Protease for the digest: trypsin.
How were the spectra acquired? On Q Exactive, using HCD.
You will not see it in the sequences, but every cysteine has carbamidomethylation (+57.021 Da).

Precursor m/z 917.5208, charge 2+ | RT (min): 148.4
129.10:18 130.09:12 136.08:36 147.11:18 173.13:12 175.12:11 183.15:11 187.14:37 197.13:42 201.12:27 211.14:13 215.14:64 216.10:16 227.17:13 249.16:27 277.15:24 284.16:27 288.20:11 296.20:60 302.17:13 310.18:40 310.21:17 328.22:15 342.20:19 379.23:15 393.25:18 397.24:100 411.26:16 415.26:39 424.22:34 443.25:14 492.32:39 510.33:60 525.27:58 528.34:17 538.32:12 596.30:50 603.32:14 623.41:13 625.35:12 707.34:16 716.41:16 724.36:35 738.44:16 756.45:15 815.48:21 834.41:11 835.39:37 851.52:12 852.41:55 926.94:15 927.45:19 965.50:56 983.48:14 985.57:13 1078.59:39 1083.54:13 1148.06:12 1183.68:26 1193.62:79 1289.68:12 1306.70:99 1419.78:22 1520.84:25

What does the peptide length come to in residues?
The peptide is 16 residues long.

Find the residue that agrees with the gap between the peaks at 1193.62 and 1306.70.
The spacing comes out at 113.08. That corresponds to leucine or isoleucine (L/I), residue mass 113.08.

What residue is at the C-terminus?
Lysine, i.e. K.

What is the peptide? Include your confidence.
  LTVTILDLIQQATNYK (0.99)

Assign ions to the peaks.
b4-H2O (397.24) | y11 (1306.70) | y10 (1193.62) | b2 (215.14) | b5-H2O (510.33) | b3-H2O (296.20) | y4 (525.27) | y8 (965.50) | y7 (852.41) | y5 (596.30) | b2-H2O (197.13) | y2 (310.18) | y9 (1078.59) | b4 (415.26) | a2 (187.14) | y7-NH3 (835.39) | imm(Y) (136.08) | y6 (724.36) | y3 (424.22) | internal TV (201.12) | internal TVT-H2O (284.16) | y13 (1520.84) | y12 (1419.78) | internal ILD (342.20) | y1-H2O (129.10) | y1 (147.11) | b5 (528.34) | internal TIL-H2O (310.21) | y6-NH3 (707.34) | internal TN (216.10) | b7-H2O (738.44) | internal TIL (328.22) | b7 (756.45) | internal TILD (443.25) | internal IL (227.17) | b6-H2O (623.41) | internal TVT (302.17) | y11-NH3 (1289.68) | b8-H2O (851.52) | internal TV-CO (173.13) | y1-NH3 (130.09) | y7-H2O (834.41)

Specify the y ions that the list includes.
y1, y2, y3, y4, y5, y6, y7, y8, y9, y10, y11, y12 and y13.

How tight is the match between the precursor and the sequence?
Theory gives m/z 917.5197; the error is then +1.2 ppm.